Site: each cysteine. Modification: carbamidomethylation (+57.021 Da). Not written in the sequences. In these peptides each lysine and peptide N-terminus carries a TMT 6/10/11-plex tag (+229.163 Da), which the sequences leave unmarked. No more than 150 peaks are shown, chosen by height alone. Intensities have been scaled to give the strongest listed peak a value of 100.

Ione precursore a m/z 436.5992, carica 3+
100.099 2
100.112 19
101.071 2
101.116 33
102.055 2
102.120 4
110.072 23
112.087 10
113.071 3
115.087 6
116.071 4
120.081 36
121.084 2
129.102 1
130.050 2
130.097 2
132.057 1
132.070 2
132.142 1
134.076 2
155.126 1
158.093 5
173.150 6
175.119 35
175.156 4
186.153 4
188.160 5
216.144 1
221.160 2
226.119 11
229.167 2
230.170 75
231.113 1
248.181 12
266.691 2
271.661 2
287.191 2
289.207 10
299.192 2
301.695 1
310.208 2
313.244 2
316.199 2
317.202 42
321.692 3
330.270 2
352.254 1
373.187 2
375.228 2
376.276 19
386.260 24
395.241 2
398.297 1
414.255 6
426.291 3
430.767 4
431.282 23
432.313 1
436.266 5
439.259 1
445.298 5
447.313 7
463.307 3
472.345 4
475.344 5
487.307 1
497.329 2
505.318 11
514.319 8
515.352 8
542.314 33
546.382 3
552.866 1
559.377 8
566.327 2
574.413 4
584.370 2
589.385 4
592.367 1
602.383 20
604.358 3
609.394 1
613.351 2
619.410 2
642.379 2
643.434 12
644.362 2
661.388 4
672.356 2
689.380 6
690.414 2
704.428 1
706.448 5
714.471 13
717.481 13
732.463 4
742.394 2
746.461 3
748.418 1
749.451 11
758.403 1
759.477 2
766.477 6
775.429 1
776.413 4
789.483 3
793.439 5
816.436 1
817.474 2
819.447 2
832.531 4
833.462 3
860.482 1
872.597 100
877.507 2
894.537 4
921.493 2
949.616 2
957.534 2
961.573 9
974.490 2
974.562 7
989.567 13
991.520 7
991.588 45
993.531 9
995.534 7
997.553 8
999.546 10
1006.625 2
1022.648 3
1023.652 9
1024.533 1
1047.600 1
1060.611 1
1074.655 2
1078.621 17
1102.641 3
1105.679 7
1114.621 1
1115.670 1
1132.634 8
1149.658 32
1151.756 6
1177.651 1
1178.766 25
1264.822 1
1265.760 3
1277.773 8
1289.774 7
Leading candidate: SPQFSKR, 99%
PTMs: only the fixed ones
Molecular formula: C53[13C]8H100N14[15N]2O15
Calculated monoisotopic mass: 1306.7763 Da
Error: -0.4 ppm
Species: Staphylococcus aureus
Fragment matches:
101.071 → imm(Q)
112.087 → imm(R-NH3)
120.081 → imm(F)
121.084 → imm(F) M+1
158.093 → y1-NH3
175.119 → y1
230.170 → cleaved tag
266.691 → y2^2+
289.207 → a1
301.695 → y3-NH3^2+
310.208 → y3^2+
317.202 → b1
373.187 → internal PQF
375.228 → y4-NH3^2+
386.260 → a2
414.255 → b2
439.259 → y5-NH3^2+
514.319 → a3
515.352 → y2-NH3
542.314 → b3
592.367 → internal FSK
602.383 → y3-NH3
619.410 → y3
661.388 → a4
672.356 → b4-NH3
689.380 → b4
748.418 → a5
749.451 → y4-NH3
758.403 → b5-H2O
766.477 → y4
776.413 → b5
817.474 → internal PQFSK
877.507 → y5-NH3
894.537 → y5
974.562 → y6-NH3
991.588 → y6
1115.670 → b6-H2O

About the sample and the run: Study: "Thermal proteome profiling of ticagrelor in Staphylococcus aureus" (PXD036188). Species sampled: Staphylococcus aureus. Sample conditions: tmt mix: ticagrelor doses and temperatures (2D thermal proteome profiling). Proteolytic enzyme: trypsin. MS used: Q Exactive.